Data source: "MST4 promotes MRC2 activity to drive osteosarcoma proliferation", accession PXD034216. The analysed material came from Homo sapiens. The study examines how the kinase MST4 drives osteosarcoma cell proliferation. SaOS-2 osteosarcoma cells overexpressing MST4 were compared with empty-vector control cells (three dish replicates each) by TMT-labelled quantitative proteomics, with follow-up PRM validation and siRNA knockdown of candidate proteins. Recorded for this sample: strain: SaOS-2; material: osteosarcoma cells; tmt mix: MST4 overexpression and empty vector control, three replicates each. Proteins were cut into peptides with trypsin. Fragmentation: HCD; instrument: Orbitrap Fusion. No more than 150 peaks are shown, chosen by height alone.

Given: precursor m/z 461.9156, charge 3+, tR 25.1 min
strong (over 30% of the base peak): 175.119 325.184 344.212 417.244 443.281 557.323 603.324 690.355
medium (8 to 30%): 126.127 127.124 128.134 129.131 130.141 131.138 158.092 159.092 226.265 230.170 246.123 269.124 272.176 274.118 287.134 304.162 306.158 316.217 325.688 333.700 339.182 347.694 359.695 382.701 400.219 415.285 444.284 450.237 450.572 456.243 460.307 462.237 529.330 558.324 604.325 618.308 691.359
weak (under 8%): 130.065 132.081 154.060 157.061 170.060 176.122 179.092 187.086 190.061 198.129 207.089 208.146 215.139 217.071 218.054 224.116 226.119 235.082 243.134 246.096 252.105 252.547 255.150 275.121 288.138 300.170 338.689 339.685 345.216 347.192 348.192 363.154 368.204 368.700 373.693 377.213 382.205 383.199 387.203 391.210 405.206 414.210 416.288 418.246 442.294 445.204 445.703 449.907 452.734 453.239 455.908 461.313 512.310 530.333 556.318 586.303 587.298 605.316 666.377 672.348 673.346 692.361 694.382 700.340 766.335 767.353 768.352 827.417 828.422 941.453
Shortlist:
#1 [TMT6plex]-NVNHSWIER (0.99)
Molecular formula: C58[13C]4H95N18[15N]O17; Theoretical neutral mass: 1382.7258 Da; Precursor error: -0.6 ppm; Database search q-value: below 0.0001; Source protein: La-related protein 7 (LARP7, Q4G0J3); Species: Homo sapiens; Observed mass: 1382.725 Da; Residues whose order the peaks leave open: none
Assigned peaks: 126.127: reporter | 127.124: reporter | 128.134: reporter | 129.131: reporter | 130.141: reporter | 131.138: reporter | 158.092: y1-NH3 | 159.092: imm. W | 175.119: y1 | 176.122: y1 iso1 | 215.139: int IE-CO | 230.170: cleaved tag | 243.134: int IE | 246.123: int SW-CO | 272.176: int WI-CO | 274.118: int SW | 275.121: int SW iso1 | 287.134: y2-NH3 | 288.138: y2-NH3 iso1 | 300.170: int WI | 304.162: y2 | 316.217: a1 | 338.689: b4-H2O^2+ | 339.182: b4-NH3^2+ | 339.685: b4-NH3^2+ iso1 | 344.212: b1 | 345.216: b1 iso1 | 347.694: b4^2+ | 382.205: b5-H2O^2+ | 382.701: b5-NH3^2+ | 387.203: int SWI | 391.210: b5^2+ | 400.219: y3-NH3 | 405.206: y6-H2O^2+ | 414.210: y6^2+ | 415.285: a2 | 416.288: a2 iso1 | 417.244: y3 | 418.246: y3 iso1 | 443.281: b2 | 444.284: b2 iso1 | 455.908: p-H2O^3+ | 456.243: p-NH3^3+ | 529.330: a3 | 530.333: a3 iso1 | 557.323: b3 | 558.324: b3 iso1 | 586.303: y4-NH3 | 603.324: y4 | 604.325: y4 iso1 | 605.316: b8^2+ | 672.348: y5-H2O | 673.346: y5-H2O iso1 | 690.355: y5 | 691.359: y5 iso1 | 692.361: y5 iso2 | 694.382: b4 | 827.417: y6 | 828.422: y6 iso1 | 941.453: y7